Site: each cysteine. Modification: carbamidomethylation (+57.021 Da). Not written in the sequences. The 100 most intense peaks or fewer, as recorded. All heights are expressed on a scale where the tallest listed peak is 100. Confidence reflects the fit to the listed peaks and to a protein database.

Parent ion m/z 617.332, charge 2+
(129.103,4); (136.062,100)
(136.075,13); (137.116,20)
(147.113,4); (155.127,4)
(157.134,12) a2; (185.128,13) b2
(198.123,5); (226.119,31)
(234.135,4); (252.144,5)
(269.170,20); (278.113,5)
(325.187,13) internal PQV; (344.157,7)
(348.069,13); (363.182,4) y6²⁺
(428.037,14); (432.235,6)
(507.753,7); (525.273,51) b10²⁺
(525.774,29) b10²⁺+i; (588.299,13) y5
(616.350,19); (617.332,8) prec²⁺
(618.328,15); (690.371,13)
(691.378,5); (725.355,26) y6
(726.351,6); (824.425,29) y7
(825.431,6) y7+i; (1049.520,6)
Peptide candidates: {"LAPQVHNTTSR(+10.01)": "99%"}
PTMs: a heavy SILAC label on R11
Formula: C45[13C]6H86N14[15N]4O17
Theoretical neutral mass: 1232.6501 Da
Protein match: Histone-lysine N-methyltransferase 2A (KMT2A, Q03164)
Location: 2331-2341
Neutral mass: 1232.649 Da

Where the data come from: This one is from Homo sapiens. Sample details: strain: HEK293T; material: nuclear extract pull-down; extract: mononucleosome pull-down, in-gel digest; bait: H2AK119ub1 mononucleosome and unmodified H2A mononucleosome mixed. Digestion enzyme: trypsin. The instrument in this experiment was Q Exactive; ions were fragmented by HCD.